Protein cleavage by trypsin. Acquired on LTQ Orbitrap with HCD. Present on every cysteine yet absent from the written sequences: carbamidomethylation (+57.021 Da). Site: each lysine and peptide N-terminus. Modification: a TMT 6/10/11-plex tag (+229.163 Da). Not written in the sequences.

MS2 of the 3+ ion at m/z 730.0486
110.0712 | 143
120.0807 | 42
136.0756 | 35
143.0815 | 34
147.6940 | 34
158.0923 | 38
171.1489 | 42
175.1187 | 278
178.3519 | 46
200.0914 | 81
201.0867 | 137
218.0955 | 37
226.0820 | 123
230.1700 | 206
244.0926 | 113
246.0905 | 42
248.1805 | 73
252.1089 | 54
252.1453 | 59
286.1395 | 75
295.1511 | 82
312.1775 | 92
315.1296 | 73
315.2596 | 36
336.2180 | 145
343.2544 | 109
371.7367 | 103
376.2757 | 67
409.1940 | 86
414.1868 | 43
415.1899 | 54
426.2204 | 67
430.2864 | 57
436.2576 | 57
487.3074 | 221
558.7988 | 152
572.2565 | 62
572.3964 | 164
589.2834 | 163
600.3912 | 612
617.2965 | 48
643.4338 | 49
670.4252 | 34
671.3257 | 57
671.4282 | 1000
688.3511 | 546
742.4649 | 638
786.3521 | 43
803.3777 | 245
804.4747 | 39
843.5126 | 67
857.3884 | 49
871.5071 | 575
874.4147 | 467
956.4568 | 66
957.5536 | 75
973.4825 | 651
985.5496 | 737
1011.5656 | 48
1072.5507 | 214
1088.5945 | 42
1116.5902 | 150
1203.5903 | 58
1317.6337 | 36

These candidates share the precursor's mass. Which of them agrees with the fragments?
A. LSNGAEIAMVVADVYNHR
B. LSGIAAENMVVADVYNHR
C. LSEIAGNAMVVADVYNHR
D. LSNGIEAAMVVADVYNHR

(B)
Ion matches (b and y): 15 for A, 20 for B, 15 for C and 15 for D.

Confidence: 0.99
Annotation: 671.4282 is b5 | 985.5496 is b8 | 973.4825 is y8 | 742.4649 is b6 | 600.3912 is b4 | 871.5071 is b7 | 688.3511 is y5 | 874.4147 is y7 | 175.1187 is y1 | 803.3777 is y6 | 487.3074 is b3 | 1072.5507 is y9 | 230.1700 is intact tag | 572.3964 is a4 | 589.2834 is y4 | 1116.5902 is b9 | 110.0712 is immonium H | 201.0867 is internal AE | 226.0820 is internal EN-H2O | 244.0926 is internal EN | 343.2544 is b1 | 312.1775 is y2 | 409.1940 is y3-NH3 | 957.5536 is a8 | 286.1395 is internal VAD | 315.1296 is internal AEN | 843.5126 is a7 | 426.2204 is y3 | 956.4568 is y8-NH3 | 572.2565 is y4-NH3 | 1203.5903 is y10 | 430.2864 is b2 | 671.3257 is y5-NH3 | 252.1089 is internal NH | 643.4338 is a5 | 857.3884 is y7-NH3 | 786.3521 is y6-NH3 | 1088.5945 is a9 | 246.0905 is internal NM | 158.0923 is y1-NH3 | 218.0955 is internal NM-CO | 315.2596 is a1 | 1317.6337 is y11 | 136.0756 is immonium Y | 143.0815 is internal AA